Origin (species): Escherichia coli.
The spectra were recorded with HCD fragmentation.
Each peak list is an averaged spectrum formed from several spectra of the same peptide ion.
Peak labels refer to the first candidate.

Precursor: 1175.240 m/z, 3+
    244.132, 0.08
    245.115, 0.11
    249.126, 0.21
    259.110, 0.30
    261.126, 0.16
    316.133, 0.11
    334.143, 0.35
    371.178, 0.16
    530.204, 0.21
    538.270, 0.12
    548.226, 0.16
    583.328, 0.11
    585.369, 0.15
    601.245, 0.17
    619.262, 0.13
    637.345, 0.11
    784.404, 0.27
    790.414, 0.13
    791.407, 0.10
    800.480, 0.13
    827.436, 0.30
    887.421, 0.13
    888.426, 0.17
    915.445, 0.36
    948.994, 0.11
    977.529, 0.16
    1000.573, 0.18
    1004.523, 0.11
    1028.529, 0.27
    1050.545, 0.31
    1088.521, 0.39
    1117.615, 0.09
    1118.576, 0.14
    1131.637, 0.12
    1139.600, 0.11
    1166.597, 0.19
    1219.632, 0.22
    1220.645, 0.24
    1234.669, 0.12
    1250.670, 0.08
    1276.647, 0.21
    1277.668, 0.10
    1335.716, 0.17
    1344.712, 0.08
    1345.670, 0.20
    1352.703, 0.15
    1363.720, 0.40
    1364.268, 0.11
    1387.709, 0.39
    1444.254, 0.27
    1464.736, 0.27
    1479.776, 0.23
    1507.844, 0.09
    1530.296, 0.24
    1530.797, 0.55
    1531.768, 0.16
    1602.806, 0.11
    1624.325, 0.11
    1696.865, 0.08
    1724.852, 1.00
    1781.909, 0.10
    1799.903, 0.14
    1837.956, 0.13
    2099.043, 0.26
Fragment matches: 538.270 y4, 637.345 y5, 784.404 y6, 915.445 y7, 1028.529 y8, 1276.647 y10, 1363.720 y11, 1464.736 y12, 1724.852 y14, 1837.956 y15, 2099.043 y18, 1118.576 y19++, 259.110 b2, 316.133 b3, 548.226 b5, 619.262 b6, 1088.521 b11, 1799.903 b18, 948.994 b19++, 261.126 y4-NH3++, 1345.670 y11-H2O, 1352.703 y24-NH3++, 1387.709 y25-H2O++, 1444.254 y26-H2O++, 1479.776 y27-H2O++, 1530.296 y28-H2O++, 1530.797 y28-NH3++, 1624.325 y30-H2O++, 530.204 b5-H2O, 601.245 b6-H2O, 1781.909 b18-H2O, 1166.597 b23-NH3++, 249.126 internal TF, 1277.668 y10 isotope
Peptide call: E[Glu->pyro-Glu]FGMTAIAN[Deamidated]GISLHGGFLPYTSTFLMFVEYAR - 0.99
Mods: cyclisation to pyroglutamate on E1 and deamidation on N9; Theoretical neutral mass: 3522.6992 Da; Explained intensity: 65%; Cleavages seen: 18 of 31